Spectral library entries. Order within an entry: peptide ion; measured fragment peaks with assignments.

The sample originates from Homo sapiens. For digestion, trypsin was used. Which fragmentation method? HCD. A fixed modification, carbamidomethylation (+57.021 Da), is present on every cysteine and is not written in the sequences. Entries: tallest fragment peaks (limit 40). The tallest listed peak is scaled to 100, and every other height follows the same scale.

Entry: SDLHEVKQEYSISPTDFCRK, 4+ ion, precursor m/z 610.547
110.07 23 immonium H
117.10 16
120.08 28 immonium F
129.10 28 y1-H2O
136.08 30 immonium Y
173.13 17
177.10 17
180.10 23
214.16 16
215.14 15
228.13 43
305.66 30 y4++
340.18 26
357.18 30
453.21 17 b4
462.22 56 y7++
463.24 15 y3
505.74 38 y8++
560.28 16
582.24 23
587.29 17
602.32 25
602.82 26
605.80 25 y10++
606.30 43 p-NH3++++
606.54 24
658.81 17 b11++
679.36 57
681.32 33 b6
682.35 100
687.83 19
725.34 33 y5
728.86 15
738.89 21
803.42 23
826.39 25 y6
881.45 16
923.44 43 y7
1010.48 33 y8
1033.46 17
P(correct): 99%

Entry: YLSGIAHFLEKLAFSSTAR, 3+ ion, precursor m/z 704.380
101.07 3
110.07 28 immonium H
120.08 32 immonium F
129.10 34
136.08 100 immonium Y
147.11 3
152.01 3
159.09 3
171.11 3 internal GI
173.13 4 internal LS-CO
173.56 3
175.12 14 y1
187.14 4
201.12 5 internal LS
209.10 5 y4-NH3++
215.14 3
228.13 3
240.13 5
249.16 38 a2
258.15 6
277.16 3 b2
448.25 3
457.49 3
482.20 3
521.26 4 y5
577.73 3
613.31 13
668.33 16 y6
726.38 4
739.37 26 y7
753.90 6 y13++
852.45 12 y8
855.42 3
917.99 10 y17++
980.54 5 y9
981.55 5
1109.57 9
1205.30 3
1222.67 4 y11
1369.74 6 y12
P(correct): 99%